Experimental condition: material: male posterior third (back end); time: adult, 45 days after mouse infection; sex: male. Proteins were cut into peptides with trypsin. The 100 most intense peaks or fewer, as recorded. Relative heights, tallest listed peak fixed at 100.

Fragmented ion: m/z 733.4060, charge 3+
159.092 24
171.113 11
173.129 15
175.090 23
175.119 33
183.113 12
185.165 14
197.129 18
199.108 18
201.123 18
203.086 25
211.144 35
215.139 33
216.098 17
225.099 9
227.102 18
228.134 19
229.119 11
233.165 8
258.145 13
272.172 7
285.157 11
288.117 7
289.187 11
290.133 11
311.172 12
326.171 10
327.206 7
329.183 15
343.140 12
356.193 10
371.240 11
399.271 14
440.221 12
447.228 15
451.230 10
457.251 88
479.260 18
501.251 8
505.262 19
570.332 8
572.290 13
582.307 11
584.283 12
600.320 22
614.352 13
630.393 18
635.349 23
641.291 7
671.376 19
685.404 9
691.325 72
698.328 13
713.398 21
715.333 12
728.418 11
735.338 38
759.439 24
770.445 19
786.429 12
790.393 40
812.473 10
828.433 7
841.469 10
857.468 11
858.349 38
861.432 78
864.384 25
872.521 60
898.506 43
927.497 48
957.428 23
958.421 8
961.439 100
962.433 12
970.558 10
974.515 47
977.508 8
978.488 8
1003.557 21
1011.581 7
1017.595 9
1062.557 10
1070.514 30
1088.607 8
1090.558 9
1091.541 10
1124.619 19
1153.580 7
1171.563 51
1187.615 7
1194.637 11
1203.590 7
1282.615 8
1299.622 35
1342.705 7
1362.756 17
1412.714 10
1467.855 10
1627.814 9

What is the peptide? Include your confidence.
* SLKDAVGVAGINVLAVGESEAAK [secure]

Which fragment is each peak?
173.129 a2
183.113 b2-18
201.123 b2
228.134 internal AVG
258.145 b5^2
285.157 internal GIN
288.117 internal SEA
289.187 y3
356.193 internal AGIN
505.262 y5
614.352 b6
671.376 b7
691.325 y7
770.445 b8
790.393 y8
841.469 b9
861.432 y9
898.506 b10
974.515 y10
1011.581 b11
1187.615 y12
Further peaks fit a co-eluting peptide: VLYSHLVDYFPEYDGPQR, 3+, precursor 733.36. Ions: y1 175.119, y4 457.251, b6 713.398, y6 735.338, y7 864.384, b8 927.497, y8 961.439, b9 1090.558